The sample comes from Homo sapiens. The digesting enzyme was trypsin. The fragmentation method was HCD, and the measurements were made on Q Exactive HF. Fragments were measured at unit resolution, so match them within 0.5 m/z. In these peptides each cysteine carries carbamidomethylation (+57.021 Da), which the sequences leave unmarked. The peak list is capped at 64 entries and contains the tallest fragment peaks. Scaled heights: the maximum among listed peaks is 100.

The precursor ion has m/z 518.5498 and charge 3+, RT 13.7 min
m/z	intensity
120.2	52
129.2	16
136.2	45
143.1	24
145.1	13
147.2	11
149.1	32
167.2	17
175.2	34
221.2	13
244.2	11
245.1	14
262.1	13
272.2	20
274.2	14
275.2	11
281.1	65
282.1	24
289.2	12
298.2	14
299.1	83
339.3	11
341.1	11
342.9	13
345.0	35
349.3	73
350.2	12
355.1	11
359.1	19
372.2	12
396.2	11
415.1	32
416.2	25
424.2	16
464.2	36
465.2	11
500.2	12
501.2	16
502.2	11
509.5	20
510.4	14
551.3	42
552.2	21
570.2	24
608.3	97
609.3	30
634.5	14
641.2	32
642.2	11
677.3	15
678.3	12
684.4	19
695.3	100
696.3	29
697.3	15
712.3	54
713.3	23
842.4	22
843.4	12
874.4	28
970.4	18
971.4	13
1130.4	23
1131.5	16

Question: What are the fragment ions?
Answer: y1 = 175.2, y2 = 262.1, y3 = 349.3, y4 = 464.2, y5 = 551.3, y6 = 608.3, y7 = 695.3, y8 = 842.4, y10 = 970.4, y11 = 1130.4, y12(2+) = 634.5, b2 = 143.1, b5 = 424.2, b7 = 641.2, b8 = 712.3, y2-H2O = 244.2, y2-NH3 = 245.1, y7-H2O = 677.3, a5 = 396.2, imm. F = 120.2, y3 isotope = 350.2, y4 isotope = 465.2, y6 isotope = 609.3, b7 isotope = 642.2, y7 isotope = 696.3, b8 isotope = 713.3, y8 isotope = 843.4, y10 isotope = 971.4, y11 isotope = 1131.5

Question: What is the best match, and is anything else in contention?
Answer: {"AASGHCGAFSGSDSSR": "99%"}

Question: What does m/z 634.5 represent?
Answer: mz=634.5; ion=y12(2+); description=the last 12 residues (HCGAFSGSDSSR), charge 2+

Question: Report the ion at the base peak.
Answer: You are looking at y7 at m/z 695.3, which corresponds to the last 7 residues (SGSDSSR), charge 1+.

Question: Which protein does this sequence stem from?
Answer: Constitutive coactivator of PPAR-gamma-like protein 1 (FAM120A, Q9NZB2), residues 914 to 929.

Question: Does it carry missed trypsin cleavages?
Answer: It has none.